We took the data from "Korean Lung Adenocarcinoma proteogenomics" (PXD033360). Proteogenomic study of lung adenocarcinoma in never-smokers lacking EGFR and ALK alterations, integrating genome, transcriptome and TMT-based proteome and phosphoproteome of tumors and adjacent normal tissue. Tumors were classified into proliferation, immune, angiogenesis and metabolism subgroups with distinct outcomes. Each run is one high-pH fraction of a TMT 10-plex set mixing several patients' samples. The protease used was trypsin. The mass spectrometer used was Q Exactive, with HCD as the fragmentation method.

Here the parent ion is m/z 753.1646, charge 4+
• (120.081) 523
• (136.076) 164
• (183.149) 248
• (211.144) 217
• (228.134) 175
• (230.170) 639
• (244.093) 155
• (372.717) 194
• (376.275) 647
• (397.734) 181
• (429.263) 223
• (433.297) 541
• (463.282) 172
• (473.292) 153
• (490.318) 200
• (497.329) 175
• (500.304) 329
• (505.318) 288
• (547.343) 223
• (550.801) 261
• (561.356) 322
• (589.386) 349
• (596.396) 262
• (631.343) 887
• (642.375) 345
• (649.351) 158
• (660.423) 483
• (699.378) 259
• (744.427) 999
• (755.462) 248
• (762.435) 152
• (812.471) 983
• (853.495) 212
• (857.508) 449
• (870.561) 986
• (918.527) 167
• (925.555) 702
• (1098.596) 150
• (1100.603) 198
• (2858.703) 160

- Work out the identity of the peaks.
  376.275 y1 +K(tmt) | 505.318 y2 +E | 642.375 y3 +H | 755.462 y4 +L | 1098.596 y7 +VED | 699.378 y10^2+ +GLE | 429.263 b2 +(tmt)-QA | 500.304 b3 +A | 631.343 b4 +M | 744.427 b5 +I | 857.508 b6 +L | 1100.603 b8 +NE | 230.170 intact tag

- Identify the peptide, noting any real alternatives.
  (tmt)-QAAMILNELVTGAAGLEVEDLHEK(tmt)
Est. probability: 99%

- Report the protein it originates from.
  TELO2-interacting protein 1 homolog (TTI1, O43156), residues 521 to 544.

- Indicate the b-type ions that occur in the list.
  b2, b3, b4, b5, b6 and b8.